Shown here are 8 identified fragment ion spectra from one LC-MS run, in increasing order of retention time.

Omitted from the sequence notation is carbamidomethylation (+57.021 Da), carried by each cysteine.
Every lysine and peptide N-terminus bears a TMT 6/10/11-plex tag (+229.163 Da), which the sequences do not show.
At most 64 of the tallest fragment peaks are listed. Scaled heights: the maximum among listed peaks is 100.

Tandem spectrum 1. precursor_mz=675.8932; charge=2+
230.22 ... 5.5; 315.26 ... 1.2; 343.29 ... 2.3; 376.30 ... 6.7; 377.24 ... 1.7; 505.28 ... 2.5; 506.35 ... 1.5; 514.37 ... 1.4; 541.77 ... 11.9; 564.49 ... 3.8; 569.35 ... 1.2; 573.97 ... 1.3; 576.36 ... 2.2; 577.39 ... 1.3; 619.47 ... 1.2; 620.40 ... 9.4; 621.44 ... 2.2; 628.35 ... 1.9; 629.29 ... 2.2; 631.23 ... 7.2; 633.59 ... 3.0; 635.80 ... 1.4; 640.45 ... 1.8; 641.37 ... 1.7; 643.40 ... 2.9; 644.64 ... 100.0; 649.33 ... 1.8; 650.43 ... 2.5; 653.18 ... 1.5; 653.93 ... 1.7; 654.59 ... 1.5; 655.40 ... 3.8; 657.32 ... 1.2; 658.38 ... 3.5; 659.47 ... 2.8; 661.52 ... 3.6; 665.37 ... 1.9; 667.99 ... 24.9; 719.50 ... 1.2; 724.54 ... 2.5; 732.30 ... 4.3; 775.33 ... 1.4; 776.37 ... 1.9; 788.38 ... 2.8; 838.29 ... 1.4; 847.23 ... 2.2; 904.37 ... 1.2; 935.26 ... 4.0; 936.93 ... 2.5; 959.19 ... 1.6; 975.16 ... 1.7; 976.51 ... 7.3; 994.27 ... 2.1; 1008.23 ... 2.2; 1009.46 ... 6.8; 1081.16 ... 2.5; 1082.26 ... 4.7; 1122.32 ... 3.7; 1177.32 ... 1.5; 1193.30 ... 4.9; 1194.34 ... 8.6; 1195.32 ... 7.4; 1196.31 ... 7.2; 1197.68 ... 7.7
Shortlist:
- LGNNFAEK (0.90)
Modified residues: only the fixed ones
Formula: C55[13C]8H101N13[15N]2O17
Calculated mass: 1349.7709 Da
Organism: Homo sapiens
Order not fixed by the main ion series: G2-F5
Assignments: b1+ 343.29, y1+ 376.30, y1+ M+1 377.24, y2+ 505.28, y3+ 576.36

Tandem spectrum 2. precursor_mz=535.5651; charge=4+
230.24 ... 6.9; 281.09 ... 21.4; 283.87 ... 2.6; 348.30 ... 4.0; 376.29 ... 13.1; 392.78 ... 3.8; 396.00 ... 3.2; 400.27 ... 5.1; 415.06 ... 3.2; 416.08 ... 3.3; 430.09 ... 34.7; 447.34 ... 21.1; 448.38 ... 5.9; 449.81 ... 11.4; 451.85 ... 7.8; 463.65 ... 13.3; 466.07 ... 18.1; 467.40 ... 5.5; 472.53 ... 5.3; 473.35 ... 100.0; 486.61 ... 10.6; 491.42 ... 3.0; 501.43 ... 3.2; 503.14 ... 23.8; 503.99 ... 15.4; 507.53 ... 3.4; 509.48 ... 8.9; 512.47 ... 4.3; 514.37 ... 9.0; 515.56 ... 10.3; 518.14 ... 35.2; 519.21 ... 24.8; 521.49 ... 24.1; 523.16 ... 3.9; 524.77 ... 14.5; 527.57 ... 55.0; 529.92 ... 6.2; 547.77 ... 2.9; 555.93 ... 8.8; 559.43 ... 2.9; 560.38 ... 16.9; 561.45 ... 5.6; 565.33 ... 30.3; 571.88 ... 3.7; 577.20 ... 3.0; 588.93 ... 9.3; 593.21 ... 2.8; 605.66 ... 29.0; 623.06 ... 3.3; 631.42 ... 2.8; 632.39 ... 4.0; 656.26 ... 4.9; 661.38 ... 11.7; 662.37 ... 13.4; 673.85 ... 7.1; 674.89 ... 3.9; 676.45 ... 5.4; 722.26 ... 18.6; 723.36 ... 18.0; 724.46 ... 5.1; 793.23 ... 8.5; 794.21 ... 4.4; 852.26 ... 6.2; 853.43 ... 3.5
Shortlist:
- VTYEAHKEYLAK (0.99)
Modified residues: only the fixed ones
Formula: C91[13C]12H162N19[15N]3O26
Calculated mass: 2138.2344 Da
Organism: Homo sapiens
Order not fixed by the main ion series: V1-Y3, K7-Y9
Assignments: y1+ 376.29, b2+ or b7+++ 430.09, y2+ 447.34, y2+ M+1 448.38, y7+++ 449.81, b6++ 466.07, y8+++ or b8+++ 473.35, b9+++ 527.57, y3+ 560.38, y3+ M+1 561.45, a3+ 565.33, b11+++ 588.93, b3+ 593.21, y6++ 605.66, y7++ 673.85, b4+ 722.26, b5+ 793.23, b5+ M+1 794.21

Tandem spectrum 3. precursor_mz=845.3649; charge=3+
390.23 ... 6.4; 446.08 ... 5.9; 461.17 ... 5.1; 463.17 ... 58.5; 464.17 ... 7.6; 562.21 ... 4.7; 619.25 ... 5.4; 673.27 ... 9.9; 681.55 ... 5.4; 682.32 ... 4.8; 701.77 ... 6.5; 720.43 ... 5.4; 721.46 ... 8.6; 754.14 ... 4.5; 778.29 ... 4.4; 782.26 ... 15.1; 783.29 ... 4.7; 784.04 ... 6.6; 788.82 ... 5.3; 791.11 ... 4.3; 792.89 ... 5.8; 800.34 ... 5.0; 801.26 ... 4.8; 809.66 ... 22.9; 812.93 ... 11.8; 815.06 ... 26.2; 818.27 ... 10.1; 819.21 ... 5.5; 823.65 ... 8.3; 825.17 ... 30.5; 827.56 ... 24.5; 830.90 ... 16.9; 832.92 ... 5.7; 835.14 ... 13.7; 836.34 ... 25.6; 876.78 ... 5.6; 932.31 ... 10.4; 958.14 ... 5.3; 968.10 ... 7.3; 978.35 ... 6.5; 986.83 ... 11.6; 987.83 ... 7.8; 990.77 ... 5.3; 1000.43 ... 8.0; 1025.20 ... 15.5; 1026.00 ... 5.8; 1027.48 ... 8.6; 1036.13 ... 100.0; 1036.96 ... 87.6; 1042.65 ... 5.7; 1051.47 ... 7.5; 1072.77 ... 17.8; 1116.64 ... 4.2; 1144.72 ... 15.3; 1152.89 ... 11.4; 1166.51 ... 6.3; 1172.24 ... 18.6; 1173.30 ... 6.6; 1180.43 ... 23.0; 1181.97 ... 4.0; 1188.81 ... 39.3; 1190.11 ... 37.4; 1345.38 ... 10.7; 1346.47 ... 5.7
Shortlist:
- CATGYWGFPNCRPCDCGAR (0.99)
Modified residues: only the fixed ones
Formula: C103[13C]4H157N32[15N]O31S4
Calculated mass: 2533.0711 Da
Organism: Homo sapiens
Order not fixed by the main ion series: P9-R12, P13-D15, C16-G17
Assignments: b1+ 390.23, y4-NH3+ 446.08, b2+ 461.17, y4+ 463.17, y4+ M+1 464.17, b3+ 562.21, b4+ 619.25, y11-NH3++ or y11-H2O++ 673.27, y11++ 681.55, b5+ 782.26, b5+ M+1 783.29, y7-NH3+ 818.27, y7-NH3+ M+1 819.21, y7+ 835.14, y14++ 876.78, y15++ 958.14, b6+ 968.10, y16++ 986.83, b7+ 1025.20, b7+ M+1 1026.00, b15-H2O++ 1027.48, b15++ 1036.13, y18++ 1072.77, b17++ 1144.72, b8+ 1172.24, b8+ M+1 1173.30, b18++ 1180.43, y11-NH3+ 1345.38, y11-NH3+ M+1 1346.47

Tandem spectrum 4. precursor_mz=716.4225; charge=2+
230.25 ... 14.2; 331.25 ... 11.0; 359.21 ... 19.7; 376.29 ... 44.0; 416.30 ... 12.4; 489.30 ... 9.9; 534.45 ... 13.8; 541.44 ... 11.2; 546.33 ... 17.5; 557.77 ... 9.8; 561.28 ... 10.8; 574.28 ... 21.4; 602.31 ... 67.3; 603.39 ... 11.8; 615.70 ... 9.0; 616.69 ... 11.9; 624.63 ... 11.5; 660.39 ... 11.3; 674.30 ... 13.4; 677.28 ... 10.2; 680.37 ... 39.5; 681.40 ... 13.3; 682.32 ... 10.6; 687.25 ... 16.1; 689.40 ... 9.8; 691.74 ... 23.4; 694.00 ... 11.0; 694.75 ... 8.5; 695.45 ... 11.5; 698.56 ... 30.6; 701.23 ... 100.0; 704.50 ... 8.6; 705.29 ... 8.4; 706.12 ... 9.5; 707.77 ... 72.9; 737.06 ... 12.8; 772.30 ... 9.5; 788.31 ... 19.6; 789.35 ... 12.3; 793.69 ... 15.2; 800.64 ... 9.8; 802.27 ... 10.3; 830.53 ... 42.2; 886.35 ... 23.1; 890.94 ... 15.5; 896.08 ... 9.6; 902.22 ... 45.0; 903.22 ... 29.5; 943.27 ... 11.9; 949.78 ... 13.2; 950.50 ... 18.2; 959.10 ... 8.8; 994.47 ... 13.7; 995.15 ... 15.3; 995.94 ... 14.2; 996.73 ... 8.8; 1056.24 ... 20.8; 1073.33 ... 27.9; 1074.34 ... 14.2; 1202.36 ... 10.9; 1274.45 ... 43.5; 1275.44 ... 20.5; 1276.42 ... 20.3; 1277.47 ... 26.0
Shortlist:
- EGWIGNGIK (0.99)
Modified residues: only the fixed ones
Formula: C60[13C]8H108N14[15N]2O17
Calculated mass: 1430.8287 Da
Organism: Homo sapiens
Order not fixed by the main ion series: I4-G5
Assignments: a1+ 331.25, b1+ 359.21, y1+ 376.29, b2+ 416.30, y2+ 489.30, y3+ 546.33, a3+ 574.28, b3+ 602.31, b3+ M+1 603.39, y4+ 660.39, parent-H2O++ 707.77, b5+ 772.30, y6+ 830.53, b6+ 886.35

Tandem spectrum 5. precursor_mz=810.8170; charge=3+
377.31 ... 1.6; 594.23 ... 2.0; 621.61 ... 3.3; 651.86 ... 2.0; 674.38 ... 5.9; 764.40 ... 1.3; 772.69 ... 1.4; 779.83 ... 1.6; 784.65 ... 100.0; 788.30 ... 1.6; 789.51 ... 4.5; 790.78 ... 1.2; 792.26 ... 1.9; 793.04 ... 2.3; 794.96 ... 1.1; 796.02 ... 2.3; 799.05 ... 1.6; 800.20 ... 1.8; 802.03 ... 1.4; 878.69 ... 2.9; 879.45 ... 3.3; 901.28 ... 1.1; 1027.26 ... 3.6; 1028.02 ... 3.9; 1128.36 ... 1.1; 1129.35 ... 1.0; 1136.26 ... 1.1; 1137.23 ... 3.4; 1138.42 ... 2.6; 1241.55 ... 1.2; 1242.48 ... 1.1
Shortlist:
- FPQALTSNTPLKPSNK (0.90)
Modified residues: only the fixed ones
Formula: C102[13C]12H187N24[15N]3O30
Calculated mass: 2429.4251 Da
Organism: Homo sapiens
Order not fixed by the main ion series: F1-T9, P10-K12, P13-K16
Assignments: y7++ 621.61, y4+ 674.38

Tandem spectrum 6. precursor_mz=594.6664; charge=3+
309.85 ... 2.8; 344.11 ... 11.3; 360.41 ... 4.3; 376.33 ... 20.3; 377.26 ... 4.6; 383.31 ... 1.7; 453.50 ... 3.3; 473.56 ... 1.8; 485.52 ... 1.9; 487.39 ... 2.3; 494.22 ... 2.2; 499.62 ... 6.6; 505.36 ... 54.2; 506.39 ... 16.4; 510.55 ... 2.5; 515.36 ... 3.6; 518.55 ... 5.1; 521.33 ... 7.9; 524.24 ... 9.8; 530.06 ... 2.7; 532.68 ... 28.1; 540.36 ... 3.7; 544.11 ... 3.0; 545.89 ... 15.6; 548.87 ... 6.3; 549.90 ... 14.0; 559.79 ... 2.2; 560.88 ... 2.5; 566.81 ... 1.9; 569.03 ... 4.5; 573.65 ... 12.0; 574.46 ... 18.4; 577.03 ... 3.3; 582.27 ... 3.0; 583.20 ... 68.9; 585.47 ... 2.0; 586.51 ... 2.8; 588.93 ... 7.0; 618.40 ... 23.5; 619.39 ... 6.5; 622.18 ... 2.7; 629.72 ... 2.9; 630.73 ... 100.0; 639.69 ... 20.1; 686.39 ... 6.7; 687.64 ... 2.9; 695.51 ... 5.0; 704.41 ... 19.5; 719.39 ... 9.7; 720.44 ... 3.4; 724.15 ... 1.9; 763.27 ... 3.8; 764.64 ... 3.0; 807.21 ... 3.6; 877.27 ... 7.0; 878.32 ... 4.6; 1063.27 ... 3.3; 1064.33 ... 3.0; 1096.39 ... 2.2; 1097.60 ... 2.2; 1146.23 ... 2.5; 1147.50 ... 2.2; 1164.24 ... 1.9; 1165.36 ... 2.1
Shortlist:
- EYLGANWTLEK (0.99)
Modified residues: only the fixed ones
Formula: C77[13C]8H130N16[15N]2O23
Calculated mass: 1780.9765 Da
Organism: Homo sapiens
Order not fixed by the main ion series: E1-Y2
Assignments: y1+ 376.33, y1+ M+1 377.26, y5++ 453.50, y2-H2O+ 487.39, a2+ 494.22, y2+ 505.36, y2+ M+1 506.39, y6++ 510.55, b7++ 532.68, y7++ 545.89, y8++ 574.46, b8++ 583.20, y3+ 618.40, y3+ M+1 619.39, y9++ 630.73, b9++ 639.69, y4+ 719.39, y4+ M+1 720.44, b5+ 763.27

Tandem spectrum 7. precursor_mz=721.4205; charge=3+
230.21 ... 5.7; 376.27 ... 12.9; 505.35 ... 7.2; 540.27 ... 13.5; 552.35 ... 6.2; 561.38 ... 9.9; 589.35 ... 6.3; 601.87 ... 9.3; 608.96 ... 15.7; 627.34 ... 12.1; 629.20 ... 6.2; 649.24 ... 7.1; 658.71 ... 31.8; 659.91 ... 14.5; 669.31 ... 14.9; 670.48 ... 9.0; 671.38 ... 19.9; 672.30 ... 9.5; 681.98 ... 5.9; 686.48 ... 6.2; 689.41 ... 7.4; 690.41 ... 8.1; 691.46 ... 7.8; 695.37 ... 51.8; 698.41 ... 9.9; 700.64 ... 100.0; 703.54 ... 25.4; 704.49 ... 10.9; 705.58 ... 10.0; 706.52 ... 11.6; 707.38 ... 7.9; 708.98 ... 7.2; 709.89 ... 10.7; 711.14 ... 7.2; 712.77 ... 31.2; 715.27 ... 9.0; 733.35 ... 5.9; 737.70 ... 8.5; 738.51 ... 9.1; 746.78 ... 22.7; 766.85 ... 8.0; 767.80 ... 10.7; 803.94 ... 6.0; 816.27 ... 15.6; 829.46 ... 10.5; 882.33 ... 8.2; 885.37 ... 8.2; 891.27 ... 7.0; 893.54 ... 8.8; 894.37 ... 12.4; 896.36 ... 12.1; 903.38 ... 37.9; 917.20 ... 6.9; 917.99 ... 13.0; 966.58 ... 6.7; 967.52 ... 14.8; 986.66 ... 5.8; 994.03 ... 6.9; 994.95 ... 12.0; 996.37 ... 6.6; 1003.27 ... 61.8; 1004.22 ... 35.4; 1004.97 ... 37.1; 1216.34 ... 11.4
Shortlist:
- VNLDQLEQMKEK (0.90)
Modified residues: only the fixed ones
Formula: C86[13C]12H167N20[15N]3O28S
Calculated mass: 2161.2385 Da
Organism: Homo sapiens
Order not fixed by the main ion series: N2-L3, Q5-E7, Q8-K10
Assignments: y1+ 376.27, y2+ 505.35, y5++ 561.38, b4+ 671.38, b4+ M+1 672.30, y8++ 746.78, y9++ 803.94, b10++ 829.46, y11++ 917.99

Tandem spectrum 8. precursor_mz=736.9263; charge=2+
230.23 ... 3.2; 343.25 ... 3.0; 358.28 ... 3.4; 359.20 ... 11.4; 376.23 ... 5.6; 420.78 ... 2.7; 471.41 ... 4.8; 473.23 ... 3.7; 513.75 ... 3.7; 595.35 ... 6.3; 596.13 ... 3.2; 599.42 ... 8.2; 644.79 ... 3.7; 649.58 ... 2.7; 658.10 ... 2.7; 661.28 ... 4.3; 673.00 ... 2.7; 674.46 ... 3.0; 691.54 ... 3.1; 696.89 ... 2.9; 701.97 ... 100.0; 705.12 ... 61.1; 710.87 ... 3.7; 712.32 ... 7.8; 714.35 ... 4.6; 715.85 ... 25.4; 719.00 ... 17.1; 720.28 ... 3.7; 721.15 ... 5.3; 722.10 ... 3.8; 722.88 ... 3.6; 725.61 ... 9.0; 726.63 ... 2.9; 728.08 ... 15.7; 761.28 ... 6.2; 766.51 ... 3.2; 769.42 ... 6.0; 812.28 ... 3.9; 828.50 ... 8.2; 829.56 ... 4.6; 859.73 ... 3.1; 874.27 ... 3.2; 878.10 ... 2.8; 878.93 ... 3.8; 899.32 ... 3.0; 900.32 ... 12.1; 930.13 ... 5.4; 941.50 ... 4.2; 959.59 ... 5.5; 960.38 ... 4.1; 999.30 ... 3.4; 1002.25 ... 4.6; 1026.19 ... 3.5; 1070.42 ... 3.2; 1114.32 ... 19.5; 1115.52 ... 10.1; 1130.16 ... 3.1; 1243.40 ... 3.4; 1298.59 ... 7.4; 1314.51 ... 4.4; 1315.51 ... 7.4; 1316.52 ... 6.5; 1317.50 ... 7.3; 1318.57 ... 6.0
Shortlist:
- GALQLGMVDIAR (0.99)
Modified residues: only the fixed ones
Formula: C61[13C]4H114N17[15N]O18S
Calculated mass: 1471.8384 Da
Organism: Homo sapiens
Order not fixed by the main ion series: G1-A2, L3-Q4, V8-D9, I10-A11
Assignments: y3+ 359.20, b4+ 599.42, b5+ 712.32, parent-H2O++ 728.08, y7+ 761.28, b6+ 769.42, b7+ 900.32, b9+ 1114.32, y10+ 1115.52, b11+ 1298.59

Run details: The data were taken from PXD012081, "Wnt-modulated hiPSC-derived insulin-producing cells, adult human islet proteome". Sampled organism(s): Homo sapiens. Cells and islets lysed, FASP digestion, TMT 11-plex labelling, offline basic pH reversed-phase fractionation into 12 fractions; nanoLC (Accucore C18, 2.5 h gradient) on Orbitrap Fusion with multi-notch SPS-MS3 quantification. Recorded for this sample: run type: fraction series; material: hiPSC-derived pancreatic endocrine cells and adult pancreatic islets (mixed in TMT pool); extract: basic pH reversed-phase peptide fraction. Proteins were subjected to digestion with trypsin. Tandem mass spectra were obtained on Orbitrap Fusion by means of CID fragmentation. Fragments were measured at unit resolution, so match them within 0.5 m/z.